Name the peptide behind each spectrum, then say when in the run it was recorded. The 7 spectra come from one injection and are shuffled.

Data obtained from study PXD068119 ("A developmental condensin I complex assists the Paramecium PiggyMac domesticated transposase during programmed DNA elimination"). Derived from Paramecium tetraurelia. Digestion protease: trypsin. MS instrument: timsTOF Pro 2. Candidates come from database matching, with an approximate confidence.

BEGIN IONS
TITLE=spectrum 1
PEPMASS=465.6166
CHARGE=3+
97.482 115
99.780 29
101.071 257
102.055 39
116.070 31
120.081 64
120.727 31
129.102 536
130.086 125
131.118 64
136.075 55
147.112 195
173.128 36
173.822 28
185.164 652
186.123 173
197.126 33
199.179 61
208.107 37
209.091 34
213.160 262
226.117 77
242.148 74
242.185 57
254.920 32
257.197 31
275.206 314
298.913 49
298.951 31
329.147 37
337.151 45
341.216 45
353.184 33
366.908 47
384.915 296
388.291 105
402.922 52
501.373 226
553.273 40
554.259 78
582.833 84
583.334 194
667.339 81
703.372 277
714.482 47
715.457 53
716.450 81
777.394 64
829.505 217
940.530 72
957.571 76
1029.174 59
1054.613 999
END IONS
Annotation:
y1	147.112
y2	275.206
y3	388.291
y4	501.373
y6	714.482
y7	829.505
y8	957.571
y9	1054.613
b2	213.160
b3	341.216
y1-H2O	129.102
y1-NH3	130.086
y2-H2O	257.197
y8-NH3	940.530
y10-H2O++	582.833
y10-NH3++	583.334
b7-H2O	777.394
a2	185.164
QP internal	226.117
LQ internal	242.148
IK internal	242.185
PQDNVI internal	667.339
imm(Q)	101.071
Proposed sequence: VLQPQDNVIIKK
Confidence in the match: 0.99
Eluted at 30.8 min

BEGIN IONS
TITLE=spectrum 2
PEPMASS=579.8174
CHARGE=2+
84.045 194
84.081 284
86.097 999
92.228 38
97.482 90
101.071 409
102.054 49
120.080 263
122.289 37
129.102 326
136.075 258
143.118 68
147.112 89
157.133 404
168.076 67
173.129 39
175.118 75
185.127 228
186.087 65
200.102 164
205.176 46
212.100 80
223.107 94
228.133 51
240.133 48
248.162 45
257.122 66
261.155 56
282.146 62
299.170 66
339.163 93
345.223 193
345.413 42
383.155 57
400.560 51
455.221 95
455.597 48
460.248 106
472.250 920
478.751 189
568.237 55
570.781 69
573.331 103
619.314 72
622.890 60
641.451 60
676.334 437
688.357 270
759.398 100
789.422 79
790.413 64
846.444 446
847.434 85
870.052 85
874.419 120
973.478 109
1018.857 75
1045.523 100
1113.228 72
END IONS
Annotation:
y1	147.112
y2	261.155
y4	472.250
y5	619.314
y6	676.334
y7	789.422
y8	846.444
b2	185.127
y1-H2O	129.102
y4-NH3	455.221
a2	157.133
QG internal	186.087
AQ internal	200.102
PN internal	212.100
GLG internal	228.133
AQG internal	257.122
QGL internal	299.170
imm(Q-NH3)	84.045
imm(K-NH3)	84.081
imm(L/I)	86.097
imm(Q)	101.071
imm(F)	120.080
Proposed sequence: IAQGLGFPNNK
Confidence in the match: 0.99
Eluted at 37.8 min

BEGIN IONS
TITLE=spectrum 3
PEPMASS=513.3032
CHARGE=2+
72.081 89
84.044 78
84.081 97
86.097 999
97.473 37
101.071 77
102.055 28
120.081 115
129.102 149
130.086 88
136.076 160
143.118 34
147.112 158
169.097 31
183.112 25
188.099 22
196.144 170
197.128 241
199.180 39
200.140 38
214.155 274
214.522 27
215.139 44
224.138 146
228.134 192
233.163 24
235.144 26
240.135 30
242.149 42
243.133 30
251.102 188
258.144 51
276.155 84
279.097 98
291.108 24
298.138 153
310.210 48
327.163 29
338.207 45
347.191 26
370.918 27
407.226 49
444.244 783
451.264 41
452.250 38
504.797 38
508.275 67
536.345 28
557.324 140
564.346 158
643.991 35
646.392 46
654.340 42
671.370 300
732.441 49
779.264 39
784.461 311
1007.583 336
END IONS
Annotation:
y1	147.112
y2	276.155
y3	347.191
y4	444.244
y5	557.324
y6	671.370
y7	784.461
b2	242.149
y1-H2O	129.102
y1-NH3	130.086
y2-H2O	258.144
y6-NH3	654.340
b2-H2O	224.138
b3-NH3	338.207
b4-H2O	451.264
b4-NH3	452.250
b5-H2O	564.346
b7-H2O	732.441
a1	101.071
a2	214.155
PA internal	169.097
IN-CO internal	200.140
IN internal	228.134
PAE internal	298.138
imm(E-H2O)	84.044
imm(K-NH3)	84.081
imm(L/I)	86.097
imm(E)	102.055
Proposed sequence: QLINLPAEK
Confidence in the match: 0.99
Eluted at 45.0 min

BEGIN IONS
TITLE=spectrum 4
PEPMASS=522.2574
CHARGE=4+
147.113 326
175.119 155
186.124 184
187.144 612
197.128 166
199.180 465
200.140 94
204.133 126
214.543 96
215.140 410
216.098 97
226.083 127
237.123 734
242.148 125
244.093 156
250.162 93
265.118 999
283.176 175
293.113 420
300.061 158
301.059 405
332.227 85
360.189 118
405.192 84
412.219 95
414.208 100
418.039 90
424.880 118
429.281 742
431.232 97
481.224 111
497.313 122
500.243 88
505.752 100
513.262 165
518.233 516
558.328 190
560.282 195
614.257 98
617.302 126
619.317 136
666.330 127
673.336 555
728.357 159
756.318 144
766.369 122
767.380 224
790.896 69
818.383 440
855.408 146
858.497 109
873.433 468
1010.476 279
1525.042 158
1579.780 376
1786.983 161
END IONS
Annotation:
y1	147.113
y3	332.227
y4	429.281
y5	558.328
y8	873.433
y9	1010.476
y9++	505.752
y11++	619.317
y14	1579.780
b2	215.140
y8-H2O	855.408
b2-H2O	197.128
b3-H2O	360.189
a2	187.144
PGK internal	283.176
EPGK internal	412.219
Proposed sequence: ITYENEVNLHEADEPGKK
Confidence in the match: 0.99
Eluted at 29.4 min

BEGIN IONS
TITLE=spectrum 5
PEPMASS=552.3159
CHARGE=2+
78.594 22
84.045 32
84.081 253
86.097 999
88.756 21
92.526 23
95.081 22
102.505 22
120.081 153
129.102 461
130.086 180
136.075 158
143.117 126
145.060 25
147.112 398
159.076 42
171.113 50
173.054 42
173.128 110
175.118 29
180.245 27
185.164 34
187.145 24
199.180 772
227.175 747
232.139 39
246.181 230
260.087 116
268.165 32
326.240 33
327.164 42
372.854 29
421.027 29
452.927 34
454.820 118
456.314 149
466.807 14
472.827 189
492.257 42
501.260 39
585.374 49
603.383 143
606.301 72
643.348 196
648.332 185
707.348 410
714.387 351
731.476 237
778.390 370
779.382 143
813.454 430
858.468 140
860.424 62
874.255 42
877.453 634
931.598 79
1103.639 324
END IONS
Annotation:
y1	175.118
y2	232.139
y4	492.257
y5	606.301
y6	707.348
y7	778.390
y8	877.453
b2	227.175
b3	326.240
y6-CH4SO	643.348
y7-CH4SO	714.387
y8-CH4SO	813.454
y8-NH3	860.424
a2	199.180
VA-CO internal	143.117
VA internal	171.113
imm(L/I)	86.097
Proposed sequence: LLVATNLM(+15.99)GR
Confidence in the match: 0.99
Eluted at 42.2 min

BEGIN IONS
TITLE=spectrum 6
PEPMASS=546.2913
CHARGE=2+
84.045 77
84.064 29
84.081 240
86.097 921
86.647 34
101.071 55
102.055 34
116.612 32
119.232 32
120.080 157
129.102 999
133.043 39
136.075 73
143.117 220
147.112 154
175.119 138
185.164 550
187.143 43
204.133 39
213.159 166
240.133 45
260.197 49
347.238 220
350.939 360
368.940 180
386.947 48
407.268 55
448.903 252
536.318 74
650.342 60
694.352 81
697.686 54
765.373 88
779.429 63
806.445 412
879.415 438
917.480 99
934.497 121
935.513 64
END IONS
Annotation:
y1	147.112
y2	260.197
y3	407.268
y4	536.318
y5	650.342
y6	765.373
y7	879.415
b2	213.159
y1-H2O	129.102
a2	185.164
imm(E-H2O)	84.045
imm(K-NH3)	84.081
imm(L/I)	86.097
imm(E)	102.055
imm(F)	120.080
Proposed sequence: VLNDNEFLK
Confidence in the match: 0.99
Eluted at 43.4 min

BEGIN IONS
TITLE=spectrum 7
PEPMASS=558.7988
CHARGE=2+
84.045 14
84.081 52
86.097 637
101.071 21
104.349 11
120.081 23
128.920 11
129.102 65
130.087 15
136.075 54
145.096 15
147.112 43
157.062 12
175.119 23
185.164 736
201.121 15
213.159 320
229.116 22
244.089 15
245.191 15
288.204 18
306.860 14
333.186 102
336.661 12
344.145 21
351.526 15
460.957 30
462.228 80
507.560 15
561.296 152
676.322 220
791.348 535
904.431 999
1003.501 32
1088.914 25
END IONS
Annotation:
y1	175.119
y3	333.186
y4	462.228
y5	561.296
y6	676.322
y7	791.348
y8	904.431
y9	1003.501
b2	213.159
a2	185.164
ID-CO internal	201.121
ID internal	229.116
IDD internal	344.145
imm(E-H2O)	84.045
imm(L/I)	86.097
Proposed sequence: LVIDDVEGTR
Confidence in the match: 0.99
Eluted at 41.6 min